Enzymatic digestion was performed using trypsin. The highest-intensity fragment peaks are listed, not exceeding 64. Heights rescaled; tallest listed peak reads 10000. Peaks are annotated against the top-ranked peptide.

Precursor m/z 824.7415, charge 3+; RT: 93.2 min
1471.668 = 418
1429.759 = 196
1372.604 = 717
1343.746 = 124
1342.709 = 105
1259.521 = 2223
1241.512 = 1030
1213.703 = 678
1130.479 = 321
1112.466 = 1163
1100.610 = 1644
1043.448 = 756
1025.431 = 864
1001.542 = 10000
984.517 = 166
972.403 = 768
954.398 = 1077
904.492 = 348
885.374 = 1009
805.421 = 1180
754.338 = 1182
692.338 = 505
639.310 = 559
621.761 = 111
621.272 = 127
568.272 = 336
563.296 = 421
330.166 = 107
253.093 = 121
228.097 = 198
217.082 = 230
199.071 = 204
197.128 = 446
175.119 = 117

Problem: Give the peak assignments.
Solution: y1 175.12, y4 563.30, y5 692.34, y6 805.42, y7 904.49, y8 1001.54, y9 1100.61, y10 1213.70, y12 1429.76, b2 253.09, b4^2+ 228.10, b5 568.27, b6 639.31, b7 754.34, b8 885.37, b9 972.40, b10 1043.45, b11 1130.48, b12 1259.52, b13 1372.60, b14 1471.67, y8-NH3 984.52, b9-H2O 954.40, b10-H2O 1025.43, b11-H2O 1112.47, b12-H2O 1241.51, internal VP 197.13, internal DT-H2O 199.07, internal DT 217.08, internal SEI 330.17

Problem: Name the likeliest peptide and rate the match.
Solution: HDTTLADMSASEIVPVIETWTR
Probability correct: 99%

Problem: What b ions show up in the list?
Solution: b2, b4, b5, b6, b7, b8, b9, b10, b11, b12, b13 and b14.

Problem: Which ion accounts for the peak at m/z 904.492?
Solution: The annotation at m/z 904.492 is y7, which stands for the last 7 residues (VIETWTR), charge 1+.

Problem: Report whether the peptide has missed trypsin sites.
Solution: No site was missed.